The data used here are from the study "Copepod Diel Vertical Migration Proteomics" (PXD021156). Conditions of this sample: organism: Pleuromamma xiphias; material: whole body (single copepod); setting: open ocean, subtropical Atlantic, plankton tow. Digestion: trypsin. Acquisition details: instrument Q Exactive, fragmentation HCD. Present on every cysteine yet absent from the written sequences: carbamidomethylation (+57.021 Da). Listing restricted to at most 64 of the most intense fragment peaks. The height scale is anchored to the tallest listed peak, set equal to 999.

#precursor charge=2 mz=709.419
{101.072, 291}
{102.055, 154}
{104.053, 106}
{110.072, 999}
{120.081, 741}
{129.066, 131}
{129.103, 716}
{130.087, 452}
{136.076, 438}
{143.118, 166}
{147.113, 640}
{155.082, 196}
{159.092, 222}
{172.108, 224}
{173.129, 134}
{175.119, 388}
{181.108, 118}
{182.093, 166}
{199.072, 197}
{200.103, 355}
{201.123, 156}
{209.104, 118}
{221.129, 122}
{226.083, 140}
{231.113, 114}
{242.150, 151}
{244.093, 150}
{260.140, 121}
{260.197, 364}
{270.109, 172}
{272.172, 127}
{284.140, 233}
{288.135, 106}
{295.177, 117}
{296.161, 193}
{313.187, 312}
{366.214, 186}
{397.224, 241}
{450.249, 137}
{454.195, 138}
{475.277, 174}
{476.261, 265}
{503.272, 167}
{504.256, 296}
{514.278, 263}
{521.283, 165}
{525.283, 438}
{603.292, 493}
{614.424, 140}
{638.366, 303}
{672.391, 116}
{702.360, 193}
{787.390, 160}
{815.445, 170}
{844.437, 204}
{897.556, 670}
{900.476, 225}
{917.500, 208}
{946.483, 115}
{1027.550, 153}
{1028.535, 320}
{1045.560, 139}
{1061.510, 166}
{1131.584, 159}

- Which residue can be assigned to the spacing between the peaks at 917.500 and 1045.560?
  For a gap of 128.060, the match is glutamine (Q), with residue mass 128.059.

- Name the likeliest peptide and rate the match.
  QALAHPWLQILK
Assignment confidence: high, 99%

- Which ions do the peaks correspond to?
  147.113 (y_1); 260.197 (y_2); 614.424 (y_5); 897.556 (y_7); 200.103 (b_2); 313.187 (b_3); 521.283 (b_5); 917.500 (b_8); 1045.560 (b_9); 129.103 (y_1-H2O); 130.087 (y_1-NH3); 182.093 (b_2-H2O); 295.177 (b_3-H2O); 296.161 (b_3-NH3); 366.214 (b_4-H2O); 503.272 (b_5-H2O); 504.256 (b_5-NH3); 787.390 (b_7-NH3); 900.476 (b_8-NH3); 450.249 (b_8-H2O(2+)); 1027.550 (b_9-H2O); 1028.535 (b_9-NH3); 514.278 (b_9-H2O(2+)); 101.072 (a_1); 172.108 (a_2); 181.108 (int. AH-CO); 209.104 (int. AH); 242.150 (int. LQ); 284.140 (int. PW); 397.224 (int. PWL); 525.283 (int. PWLQ); 638.366 (int. PWLQI); 110.072 (imm(H)); 159.092 (imm(W))